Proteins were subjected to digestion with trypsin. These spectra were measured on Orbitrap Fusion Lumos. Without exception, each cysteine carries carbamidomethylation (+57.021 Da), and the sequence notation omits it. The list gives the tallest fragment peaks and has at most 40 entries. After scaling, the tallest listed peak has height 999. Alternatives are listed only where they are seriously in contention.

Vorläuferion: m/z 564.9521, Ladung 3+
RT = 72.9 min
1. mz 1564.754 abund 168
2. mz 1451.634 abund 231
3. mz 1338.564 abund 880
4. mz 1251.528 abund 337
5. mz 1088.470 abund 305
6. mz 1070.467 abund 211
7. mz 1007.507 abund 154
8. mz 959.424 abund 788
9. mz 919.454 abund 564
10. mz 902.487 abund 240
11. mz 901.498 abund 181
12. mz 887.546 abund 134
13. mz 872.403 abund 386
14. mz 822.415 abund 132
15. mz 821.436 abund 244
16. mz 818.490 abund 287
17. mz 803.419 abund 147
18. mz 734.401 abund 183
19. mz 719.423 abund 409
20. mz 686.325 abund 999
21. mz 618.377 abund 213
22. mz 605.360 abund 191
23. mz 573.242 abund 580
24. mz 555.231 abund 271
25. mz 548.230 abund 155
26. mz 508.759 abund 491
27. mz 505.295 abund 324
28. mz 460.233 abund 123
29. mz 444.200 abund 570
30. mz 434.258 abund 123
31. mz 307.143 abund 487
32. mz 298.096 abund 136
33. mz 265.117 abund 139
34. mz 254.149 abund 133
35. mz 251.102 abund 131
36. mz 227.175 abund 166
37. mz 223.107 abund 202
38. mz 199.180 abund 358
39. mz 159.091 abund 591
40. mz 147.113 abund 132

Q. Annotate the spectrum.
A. y1 (147.113), y2 (307.143), y3 (444.200), y4 (573.242), y5 (686.325), y6 (872.403), y7 (959.424), y8 (1088.470), y9 (1251.528), y10 (1338.564), y11 (1451.634), y12 (1564.754), b5 (605.360), b6 (734.401), b7 (821.436), b8 (1007.507), y4-H2O (555.231), y8-H2O (1070.467), b7-H2O (803.419), internal LI-CO (199.180), internal SY-CO (223.107), internal LI (227.175), internal SY (251.102), internal HC (298.096), W immonium (159.091)

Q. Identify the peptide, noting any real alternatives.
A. KLISYESWLEHCK
Certainty: 99%

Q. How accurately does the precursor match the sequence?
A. Calculated m/z: 564.9520; error: +0.2 ppm.

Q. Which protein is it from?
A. Tektin (g.25433, A0A1B6GWJ6, Cuerna arida), residues 213 to 225.